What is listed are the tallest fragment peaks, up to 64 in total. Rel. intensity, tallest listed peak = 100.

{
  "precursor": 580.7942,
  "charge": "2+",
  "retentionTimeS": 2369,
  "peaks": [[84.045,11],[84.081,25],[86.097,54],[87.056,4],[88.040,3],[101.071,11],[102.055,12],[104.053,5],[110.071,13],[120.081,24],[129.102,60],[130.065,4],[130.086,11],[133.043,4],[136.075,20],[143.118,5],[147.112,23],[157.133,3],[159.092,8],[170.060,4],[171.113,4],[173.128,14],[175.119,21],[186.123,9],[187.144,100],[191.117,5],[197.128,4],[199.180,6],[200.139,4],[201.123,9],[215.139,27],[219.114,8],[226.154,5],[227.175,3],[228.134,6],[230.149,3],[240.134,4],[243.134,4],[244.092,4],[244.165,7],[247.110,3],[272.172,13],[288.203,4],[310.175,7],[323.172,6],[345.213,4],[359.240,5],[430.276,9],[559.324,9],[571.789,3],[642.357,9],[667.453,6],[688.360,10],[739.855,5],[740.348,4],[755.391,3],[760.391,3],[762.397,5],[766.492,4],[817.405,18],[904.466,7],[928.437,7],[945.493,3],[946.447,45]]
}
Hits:
* TIEEEEAALR: 99%
Elemental formula: C48H81N13O20 | Monoisotopic mass: 1159.5721 Da | Mass error: +1.5 ppm | Backbone bonds with an ion: 8 of 9
What each peak is: y(1) = 175.12 | y(2) = 288.20 | y(3) = 359.24 | y(4) = 430.28 | y(5) = 559.32 | y(6) = 688.36 | y(7) = 817.41 | y(8) = 946.45 | b(2) = 215.14 | y(8)-18 = 928.44 | b(2)-18 = 197.13 | a(2) = 187.14 | prec-18^2 = 571.79 | int(IE) = 243.13 | immonium E-18 = 84.05 | immonium L/I = 86.10 | immonium E = 102.06

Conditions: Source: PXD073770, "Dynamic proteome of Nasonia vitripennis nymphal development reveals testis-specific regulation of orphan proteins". The sample material stems from Nasonia vitripennis. Digestion was done with trypsin. Which instrument? Q Exactive HF.